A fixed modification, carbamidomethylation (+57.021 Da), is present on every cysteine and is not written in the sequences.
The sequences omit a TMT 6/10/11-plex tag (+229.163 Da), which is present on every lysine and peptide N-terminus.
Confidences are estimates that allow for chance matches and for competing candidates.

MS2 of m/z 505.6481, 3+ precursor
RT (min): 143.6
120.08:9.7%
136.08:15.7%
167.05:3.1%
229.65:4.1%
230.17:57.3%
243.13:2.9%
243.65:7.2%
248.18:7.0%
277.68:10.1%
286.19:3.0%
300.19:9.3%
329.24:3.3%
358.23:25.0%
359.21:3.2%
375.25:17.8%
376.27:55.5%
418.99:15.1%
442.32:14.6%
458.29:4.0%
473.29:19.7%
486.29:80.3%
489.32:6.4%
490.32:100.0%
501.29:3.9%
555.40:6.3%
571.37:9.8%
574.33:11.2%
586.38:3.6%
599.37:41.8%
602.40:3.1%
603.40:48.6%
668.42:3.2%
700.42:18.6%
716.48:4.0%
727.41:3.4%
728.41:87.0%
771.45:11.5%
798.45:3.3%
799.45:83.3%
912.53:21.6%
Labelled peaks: 230.17 (tag ion), 243.13 (int LE), 358.23 (b1), 376.27 (y1), 458.29 (a2), 473.29 (y2-NH3), 486.29 (b2), 490.32 (y2), 571.37 (a3), 586.38 (y3-NH3), 599.37 (b3), 603.40 (y3), 700.42 (a4), 716.48 (y4), 728.41 (b4), 771.45 (a5), 799.45 (b5), 912.53 (b6)
Proposed sequence: QQLEALLNK
Posterior probability: 99%
Mods: only the fixed ones; Chemical formula: C62[13C]8H121N15[15N]2O19; Monoisotopic mass: 1513.9234 Da; Error: -0.6 ppm; Organism: Homo sapiens; Measured neutral mass: 1513.922 Da; Order not shown by the fragments: none

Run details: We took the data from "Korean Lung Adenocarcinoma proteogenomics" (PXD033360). The biological material was derived from Homo sapiens. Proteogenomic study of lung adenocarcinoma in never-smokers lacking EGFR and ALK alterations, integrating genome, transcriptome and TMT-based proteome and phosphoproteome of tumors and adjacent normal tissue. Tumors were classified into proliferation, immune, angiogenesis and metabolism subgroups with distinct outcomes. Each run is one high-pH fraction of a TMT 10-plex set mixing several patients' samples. Recorded for this sample: material: lung tissue; clinical group: never-smoker lung adenocarcinoma without EGFR or ALK alteration; extract: tryptic peptides, high-pH reversed-phase fraction, global proteome; fraction: 12. The digestion used trypsin. The fragmentation method was HCD, and the measurements were made on Q Exactive.